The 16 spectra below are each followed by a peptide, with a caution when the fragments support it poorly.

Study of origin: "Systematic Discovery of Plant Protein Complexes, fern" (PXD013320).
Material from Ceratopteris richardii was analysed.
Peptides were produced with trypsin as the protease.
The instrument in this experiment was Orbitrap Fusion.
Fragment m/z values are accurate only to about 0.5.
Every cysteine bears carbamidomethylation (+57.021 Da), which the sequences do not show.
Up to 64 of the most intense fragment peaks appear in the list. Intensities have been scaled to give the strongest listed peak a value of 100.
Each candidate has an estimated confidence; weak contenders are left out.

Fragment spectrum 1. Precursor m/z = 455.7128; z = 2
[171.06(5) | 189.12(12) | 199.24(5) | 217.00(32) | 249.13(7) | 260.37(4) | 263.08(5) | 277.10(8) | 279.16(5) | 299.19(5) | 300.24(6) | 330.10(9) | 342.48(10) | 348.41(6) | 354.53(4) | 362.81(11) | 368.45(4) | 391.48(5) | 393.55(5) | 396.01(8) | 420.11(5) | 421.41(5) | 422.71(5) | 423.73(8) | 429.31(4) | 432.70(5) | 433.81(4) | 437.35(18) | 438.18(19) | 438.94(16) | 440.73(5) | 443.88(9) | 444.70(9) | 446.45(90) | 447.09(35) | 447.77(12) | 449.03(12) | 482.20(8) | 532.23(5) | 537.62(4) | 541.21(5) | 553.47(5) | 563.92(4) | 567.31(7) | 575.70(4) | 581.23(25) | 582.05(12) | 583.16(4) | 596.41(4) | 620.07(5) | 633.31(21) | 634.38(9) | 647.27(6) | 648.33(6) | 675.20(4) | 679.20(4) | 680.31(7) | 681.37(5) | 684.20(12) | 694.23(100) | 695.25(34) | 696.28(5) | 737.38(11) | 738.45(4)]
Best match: SELSDTMK, probability 30% or something else, probability 70%
Neutral mass: 909.411 Da
Annotated peaks: 581.23 (y5), 694.23 (y6), 217.00 (b2), 330.10 (b3), 532.23 (b5), 633.31 (b6), 189.12 (a2), 446.45 (precursor-H2O^2+), 582.05 (y5 isotope), 634.38 (b6 isotope), 695.25 (y6 isotope)

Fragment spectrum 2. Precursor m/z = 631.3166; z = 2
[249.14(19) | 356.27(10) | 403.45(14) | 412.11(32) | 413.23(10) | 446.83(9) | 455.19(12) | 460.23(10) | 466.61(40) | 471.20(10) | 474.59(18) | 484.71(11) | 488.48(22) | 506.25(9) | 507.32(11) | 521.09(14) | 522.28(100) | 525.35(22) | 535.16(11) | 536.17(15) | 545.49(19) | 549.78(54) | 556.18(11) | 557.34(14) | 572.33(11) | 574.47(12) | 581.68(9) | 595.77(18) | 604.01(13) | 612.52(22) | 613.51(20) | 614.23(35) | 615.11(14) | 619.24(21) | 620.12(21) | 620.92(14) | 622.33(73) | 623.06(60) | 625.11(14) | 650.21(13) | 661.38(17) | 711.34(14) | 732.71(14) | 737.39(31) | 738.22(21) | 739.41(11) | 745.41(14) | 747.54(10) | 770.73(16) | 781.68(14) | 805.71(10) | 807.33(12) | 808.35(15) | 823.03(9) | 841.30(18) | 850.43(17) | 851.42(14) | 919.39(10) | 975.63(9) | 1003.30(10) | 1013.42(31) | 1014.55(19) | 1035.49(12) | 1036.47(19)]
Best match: none found
Neutral mass: 1260.619 Da

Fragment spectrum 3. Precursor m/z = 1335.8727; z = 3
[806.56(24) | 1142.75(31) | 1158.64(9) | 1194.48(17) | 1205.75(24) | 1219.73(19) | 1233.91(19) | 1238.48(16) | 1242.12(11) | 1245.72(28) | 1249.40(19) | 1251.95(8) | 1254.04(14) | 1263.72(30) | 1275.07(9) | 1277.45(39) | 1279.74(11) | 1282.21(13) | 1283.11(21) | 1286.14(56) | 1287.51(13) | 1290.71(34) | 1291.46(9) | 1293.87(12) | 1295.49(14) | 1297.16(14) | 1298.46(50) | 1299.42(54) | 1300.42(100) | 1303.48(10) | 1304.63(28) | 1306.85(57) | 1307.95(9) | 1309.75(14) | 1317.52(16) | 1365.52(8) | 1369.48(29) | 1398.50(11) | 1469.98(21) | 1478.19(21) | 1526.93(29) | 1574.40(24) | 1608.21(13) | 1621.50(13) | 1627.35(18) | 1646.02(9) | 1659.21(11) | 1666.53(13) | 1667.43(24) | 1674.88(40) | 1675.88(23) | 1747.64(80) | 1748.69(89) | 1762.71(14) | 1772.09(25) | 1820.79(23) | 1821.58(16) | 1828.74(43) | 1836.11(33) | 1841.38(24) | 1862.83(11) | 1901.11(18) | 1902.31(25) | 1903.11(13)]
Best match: no confident match
Neutral mass: 4004.596 Da

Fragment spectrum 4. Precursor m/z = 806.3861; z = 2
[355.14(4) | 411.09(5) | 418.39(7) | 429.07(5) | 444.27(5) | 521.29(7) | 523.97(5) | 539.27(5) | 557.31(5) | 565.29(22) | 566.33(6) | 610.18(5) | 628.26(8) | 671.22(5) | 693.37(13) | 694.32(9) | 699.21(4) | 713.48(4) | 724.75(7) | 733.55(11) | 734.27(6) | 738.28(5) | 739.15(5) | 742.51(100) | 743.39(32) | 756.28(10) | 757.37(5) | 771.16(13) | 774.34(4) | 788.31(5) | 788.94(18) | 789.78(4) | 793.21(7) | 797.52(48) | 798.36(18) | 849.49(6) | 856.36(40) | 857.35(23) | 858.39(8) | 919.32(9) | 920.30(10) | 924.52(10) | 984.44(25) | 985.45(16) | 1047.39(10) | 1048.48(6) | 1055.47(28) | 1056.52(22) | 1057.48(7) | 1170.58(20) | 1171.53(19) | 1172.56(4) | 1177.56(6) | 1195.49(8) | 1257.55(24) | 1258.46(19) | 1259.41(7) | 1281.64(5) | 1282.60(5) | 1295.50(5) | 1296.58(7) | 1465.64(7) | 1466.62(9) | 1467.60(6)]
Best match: unassigned
Neutral mass: 1610.758 Da

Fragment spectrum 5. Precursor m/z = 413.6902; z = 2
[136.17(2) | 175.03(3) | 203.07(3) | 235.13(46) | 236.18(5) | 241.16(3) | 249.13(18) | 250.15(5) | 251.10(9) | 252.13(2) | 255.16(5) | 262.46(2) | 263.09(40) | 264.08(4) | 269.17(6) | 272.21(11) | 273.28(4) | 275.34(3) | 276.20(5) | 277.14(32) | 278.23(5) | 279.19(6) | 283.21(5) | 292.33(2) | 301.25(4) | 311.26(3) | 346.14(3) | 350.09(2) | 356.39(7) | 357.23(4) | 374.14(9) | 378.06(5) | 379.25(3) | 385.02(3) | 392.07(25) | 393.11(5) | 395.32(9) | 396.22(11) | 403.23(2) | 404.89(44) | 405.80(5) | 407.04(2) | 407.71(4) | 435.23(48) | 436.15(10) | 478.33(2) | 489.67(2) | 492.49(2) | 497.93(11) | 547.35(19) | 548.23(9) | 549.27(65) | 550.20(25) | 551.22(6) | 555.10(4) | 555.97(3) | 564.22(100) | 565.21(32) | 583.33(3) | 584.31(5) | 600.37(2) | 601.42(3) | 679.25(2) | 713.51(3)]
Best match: unknown
Neutral mass: 825.366 Da

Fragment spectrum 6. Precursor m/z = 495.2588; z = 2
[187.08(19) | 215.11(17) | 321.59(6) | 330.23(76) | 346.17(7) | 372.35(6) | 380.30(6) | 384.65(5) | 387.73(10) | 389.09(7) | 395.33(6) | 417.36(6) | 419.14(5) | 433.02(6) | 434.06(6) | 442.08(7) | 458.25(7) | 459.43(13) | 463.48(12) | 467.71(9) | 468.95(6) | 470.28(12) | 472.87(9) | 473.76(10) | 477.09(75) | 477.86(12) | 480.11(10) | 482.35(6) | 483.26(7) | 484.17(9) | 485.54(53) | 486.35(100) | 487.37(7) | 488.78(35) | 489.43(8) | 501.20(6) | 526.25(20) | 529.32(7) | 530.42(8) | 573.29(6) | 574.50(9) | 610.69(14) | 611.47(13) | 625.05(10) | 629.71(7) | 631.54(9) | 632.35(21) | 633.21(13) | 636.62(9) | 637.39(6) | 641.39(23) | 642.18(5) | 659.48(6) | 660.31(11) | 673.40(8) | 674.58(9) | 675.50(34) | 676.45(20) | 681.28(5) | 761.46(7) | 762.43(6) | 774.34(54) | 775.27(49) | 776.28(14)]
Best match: unknown
Neutral mass: 988.503 Da

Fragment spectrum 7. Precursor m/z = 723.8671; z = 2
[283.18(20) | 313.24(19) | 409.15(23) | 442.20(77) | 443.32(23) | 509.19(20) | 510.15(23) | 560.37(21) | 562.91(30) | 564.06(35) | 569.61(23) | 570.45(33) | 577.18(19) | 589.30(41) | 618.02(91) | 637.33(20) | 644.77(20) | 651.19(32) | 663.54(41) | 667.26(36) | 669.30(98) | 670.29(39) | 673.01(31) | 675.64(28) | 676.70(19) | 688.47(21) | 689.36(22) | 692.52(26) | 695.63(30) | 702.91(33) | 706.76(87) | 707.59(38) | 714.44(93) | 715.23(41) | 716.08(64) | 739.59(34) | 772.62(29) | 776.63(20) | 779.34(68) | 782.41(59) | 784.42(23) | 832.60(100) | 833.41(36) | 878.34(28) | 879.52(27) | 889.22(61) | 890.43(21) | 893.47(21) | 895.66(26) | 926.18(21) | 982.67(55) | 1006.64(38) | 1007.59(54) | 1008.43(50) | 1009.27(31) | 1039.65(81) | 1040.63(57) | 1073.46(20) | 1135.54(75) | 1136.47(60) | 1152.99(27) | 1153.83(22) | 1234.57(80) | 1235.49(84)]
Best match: unknown
Neutral mass: 1445.720 Da

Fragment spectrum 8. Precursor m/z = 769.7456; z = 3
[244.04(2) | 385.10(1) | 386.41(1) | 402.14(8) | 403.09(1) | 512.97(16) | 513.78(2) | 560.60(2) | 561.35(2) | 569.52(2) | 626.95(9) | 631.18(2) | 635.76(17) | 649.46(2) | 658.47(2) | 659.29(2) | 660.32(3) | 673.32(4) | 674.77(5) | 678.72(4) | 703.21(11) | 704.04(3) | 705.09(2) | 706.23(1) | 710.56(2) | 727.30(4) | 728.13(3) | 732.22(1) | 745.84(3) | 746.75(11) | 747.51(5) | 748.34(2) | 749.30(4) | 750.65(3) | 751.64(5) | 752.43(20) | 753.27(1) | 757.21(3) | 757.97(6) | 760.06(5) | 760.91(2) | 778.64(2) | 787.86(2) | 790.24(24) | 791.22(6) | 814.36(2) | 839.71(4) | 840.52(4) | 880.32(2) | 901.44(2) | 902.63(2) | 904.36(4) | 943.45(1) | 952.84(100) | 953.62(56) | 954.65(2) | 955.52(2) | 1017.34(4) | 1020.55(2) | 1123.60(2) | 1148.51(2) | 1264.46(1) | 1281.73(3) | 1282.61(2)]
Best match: unidentified
Neutral mass: 2306.215 Da

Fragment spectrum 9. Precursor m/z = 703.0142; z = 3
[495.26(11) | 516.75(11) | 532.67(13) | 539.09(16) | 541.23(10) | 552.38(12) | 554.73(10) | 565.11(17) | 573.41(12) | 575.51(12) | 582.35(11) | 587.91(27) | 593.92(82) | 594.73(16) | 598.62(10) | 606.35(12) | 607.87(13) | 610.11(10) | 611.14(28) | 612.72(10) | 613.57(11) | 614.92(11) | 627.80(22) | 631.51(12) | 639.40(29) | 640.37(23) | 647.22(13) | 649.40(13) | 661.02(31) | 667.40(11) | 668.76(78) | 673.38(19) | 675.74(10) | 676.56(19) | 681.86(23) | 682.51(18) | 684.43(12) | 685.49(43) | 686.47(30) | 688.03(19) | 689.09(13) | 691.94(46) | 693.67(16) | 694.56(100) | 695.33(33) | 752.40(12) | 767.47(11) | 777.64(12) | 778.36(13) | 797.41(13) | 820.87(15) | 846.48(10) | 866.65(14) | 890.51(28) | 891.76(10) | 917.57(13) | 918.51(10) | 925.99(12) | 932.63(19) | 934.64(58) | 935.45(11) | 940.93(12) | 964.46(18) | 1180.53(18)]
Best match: no peptide assigned
Neutral mass: 2106.021 Da

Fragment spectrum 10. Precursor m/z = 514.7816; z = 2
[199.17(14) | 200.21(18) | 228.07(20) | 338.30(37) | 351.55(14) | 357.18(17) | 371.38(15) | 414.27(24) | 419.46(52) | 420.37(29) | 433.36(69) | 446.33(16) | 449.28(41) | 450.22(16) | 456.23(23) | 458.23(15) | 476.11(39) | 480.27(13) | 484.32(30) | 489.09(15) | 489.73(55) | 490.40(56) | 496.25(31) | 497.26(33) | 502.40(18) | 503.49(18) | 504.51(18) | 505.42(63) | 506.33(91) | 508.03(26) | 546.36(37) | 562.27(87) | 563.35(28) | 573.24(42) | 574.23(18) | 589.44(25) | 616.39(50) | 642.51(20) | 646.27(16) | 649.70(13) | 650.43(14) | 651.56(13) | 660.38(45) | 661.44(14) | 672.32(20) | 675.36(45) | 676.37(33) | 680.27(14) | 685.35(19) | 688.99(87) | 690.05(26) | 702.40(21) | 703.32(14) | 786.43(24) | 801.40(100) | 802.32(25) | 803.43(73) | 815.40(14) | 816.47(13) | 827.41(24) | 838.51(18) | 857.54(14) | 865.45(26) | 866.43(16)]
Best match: NIEVPMVAR, probability 75% or something else, probability 25%
Neutral mass: 1027.549 Da
Annotated peaks: 476.11 (y4), 573.24 (y5), 672.32 (y6), 801.40 (y7), 228.07 (b2), 357.18 (b3), 456.23 (b4), 200.21 (a2), 505.42 (precursor-H2O^2+), 574.23 (y5 isotope), 802.32 (y7 isotope)

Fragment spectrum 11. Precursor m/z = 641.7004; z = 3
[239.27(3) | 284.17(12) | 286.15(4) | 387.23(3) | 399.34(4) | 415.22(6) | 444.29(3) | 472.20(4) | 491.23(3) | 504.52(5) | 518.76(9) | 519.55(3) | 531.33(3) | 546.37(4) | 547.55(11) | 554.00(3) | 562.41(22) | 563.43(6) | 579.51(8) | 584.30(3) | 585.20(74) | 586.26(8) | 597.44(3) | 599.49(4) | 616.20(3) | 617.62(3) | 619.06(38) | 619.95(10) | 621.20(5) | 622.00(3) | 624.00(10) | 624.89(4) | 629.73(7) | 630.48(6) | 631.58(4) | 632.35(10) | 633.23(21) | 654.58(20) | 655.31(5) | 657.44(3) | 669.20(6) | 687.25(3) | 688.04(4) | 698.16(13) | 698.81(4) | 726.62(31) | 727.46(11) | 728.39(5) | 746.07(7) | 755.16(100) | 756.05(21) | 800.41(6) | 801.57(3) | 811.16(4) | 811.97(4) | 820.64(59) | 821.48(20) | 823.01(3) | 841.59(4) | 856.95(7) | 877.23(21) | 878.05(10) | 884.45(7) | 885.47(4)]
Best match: unassigned
Neutral mass: 1922.079 Da

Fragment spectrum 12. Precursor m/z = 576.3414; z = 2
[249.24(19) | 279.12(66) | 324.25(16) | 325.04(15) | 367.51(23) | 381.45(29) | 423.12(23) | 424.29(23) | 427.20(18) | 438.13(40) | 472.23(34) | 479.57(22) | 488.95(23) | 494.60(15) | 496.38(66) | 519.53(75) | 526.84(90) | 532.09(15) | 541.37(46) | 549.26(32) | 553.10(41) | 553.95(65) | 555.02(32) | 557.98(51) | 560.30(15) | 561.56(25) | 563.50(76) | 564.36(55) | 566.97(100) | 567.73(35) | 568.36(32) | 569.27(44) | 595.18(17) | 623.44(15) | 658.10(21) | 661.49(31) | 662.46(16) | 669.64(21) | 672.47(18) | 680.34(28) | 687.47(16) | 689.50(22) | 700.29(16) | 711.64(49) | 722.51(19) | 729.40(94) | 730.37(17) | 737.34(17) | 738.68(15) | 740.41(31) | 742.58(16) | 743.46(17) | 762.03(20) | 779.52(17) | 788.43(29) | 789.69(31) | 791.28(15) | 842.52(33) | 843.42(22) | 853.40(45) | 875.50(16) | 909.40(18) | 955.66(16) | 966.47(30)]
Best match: not identified
Neutral mass: 1150.668 Da

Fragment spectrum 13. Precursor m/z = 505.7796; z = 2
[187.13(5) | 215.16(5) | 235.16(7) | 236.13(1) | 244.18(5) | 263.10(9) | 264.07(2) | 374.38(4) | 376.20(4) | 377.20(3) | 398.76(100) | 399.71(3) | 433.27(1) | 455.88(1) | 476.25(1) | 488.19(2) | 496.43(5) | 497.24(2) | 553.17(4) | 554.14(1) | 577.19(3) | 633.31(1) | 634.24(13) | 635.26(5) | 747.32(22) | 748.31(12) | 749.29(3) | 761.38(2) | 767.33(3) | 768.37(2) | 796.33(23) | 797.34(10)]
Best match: TLPGPVSDPK, probability 40% or something else, probability 60%
Neutral mass: 1009.545 Da
Annotated peaks: 244.18 (y2), 796.33 (y8), 398.76 (y8^2+), 215.16 (b2), 767.33 (b8), 634.24 (b7-H2O), 187.13 (a2), 635.26 (b7-H2O isotope), 768.37 (b8 isotope), 797.34 (y8 isotope)

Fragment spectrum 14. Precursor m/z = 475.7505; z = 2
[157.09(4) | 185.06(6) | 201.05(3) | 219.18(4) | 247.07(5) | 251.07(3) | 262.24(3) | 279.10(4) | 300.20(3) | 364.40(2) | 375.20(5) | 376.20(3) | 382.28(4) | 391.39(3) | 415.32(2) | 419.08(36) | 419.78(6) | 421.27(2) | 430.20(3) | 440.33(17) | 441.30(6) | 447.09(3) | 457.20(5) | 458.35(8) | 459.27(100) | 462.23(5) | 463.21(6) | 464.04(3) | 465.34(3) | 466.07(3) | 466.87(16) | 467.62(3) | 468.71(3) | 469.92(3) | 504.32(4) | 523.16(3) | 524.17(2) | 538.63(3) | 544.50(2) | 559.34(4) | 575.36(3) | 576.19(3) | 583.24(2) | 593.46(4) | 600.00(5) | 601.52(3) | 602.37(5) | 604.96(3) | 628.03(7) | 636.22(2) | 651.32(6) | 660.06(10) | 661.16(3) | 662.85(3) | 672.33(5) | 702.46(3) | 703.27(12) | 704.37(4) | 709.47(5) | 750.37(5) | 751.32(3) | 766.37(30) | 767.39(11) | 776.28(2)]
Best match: LADIYAER, probability 90%
Modifications: none; Chemical formula: C42H67N11O14; Neutral mass: 949.486 Da
Annotated peaks: 375.20 (y3), 651.32 (y5), 766.37 (y6), 419.08 (y7^2+), 185.06 (b2), 300.20 (b3), 776.28 (b7), 466.87 (precursor-H2O^2+), 767.39 (y6 isotope)

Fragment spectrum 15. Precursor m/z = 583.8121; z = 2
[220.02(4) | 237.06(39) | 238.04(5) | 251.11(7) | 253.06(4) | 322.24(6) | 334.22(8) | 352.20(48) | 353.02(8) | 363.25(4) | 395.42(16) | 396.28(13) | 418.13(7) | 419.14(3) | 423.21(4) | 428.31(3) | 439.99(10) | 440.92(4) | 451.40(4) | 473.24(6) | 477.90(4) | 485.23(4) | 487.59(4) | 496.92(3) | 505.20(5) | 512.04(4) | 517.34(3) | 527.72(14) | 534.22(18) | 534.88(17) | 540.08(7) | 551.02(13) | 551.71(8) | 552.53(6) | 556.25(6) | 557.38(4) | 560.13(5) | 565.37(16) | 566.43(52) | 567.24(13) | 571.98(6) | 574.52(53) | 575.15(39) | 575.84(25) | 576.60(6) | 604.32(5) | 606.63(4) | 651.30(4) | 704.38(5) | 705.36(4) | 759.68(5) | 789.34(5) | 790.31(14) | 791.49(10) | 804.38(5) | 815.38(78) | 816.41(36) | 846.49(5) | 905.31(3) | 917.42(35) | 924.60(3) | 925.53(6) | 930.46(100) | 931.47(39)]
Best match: VHDPELLTSR, probability 75% or something else, probability 25%
Neutral mass: 1165.610 Da
Annotated peaks: 363.25 (y3), 815.38 (y7), 930.46 (y8), 534.22 (y9^2+), 237.06 (b2), 352.20 (b3), 804.38 (b7), 905.31 (b8), 334.22 (b3-H2O), 560.13 (b5-H2O), 574.52 (precursor-H2O^2+), 353.02 (b3 isotope), 816.41 (y7 isotope), 931.47 (y8 isotope)

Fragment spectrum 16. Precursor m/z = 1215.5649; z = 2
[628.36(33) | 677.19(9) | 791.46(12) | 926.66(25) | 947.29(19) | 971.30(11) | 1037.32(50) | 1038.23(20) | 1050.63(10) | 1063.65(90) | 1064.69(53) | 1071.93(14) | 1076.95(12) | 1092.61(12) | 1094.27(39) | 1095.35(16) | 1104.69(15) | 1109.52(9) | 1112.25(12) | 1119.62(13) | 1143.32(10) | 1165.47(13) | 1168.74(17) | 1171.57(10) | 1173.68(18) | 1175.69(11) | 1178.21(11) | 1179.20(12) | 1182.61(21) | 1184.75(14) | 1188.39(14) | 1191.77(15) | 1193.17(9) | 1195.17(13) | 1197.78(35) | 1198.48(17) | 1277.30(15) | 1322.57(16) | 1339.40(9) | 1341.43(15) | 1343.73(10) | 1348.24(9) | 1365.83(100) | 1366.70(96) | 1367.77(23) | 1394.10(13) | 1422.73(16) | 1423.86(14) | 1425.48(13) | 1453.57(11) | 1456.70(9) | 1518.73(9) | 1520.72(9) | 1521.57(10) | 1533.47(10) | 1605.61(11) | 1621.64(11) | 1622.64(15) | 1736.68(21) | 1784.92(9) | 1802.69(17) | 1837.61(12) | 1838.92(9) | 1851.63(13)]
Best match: QVTTYTSEDQWNWYPSPSKL, probability 90%
Modifications: none; Chemical formula: C111H156N26O36; Neutral mass: 2429.115 Da
Annotated peaks: 628.36 (y6), 791.46 (y7), 1520.72 (y12), 1736.68 (y14), 1837.61 (y15), 1339.40 (b11), 1453.57 (b12), 1802.69 (b14), 677.19 (b6-NH3), 1322.57 (b11-NH3), 1621.64 (b13-H2O), 1622.64 (b13-NH3), 1521.57 (y12 isotope)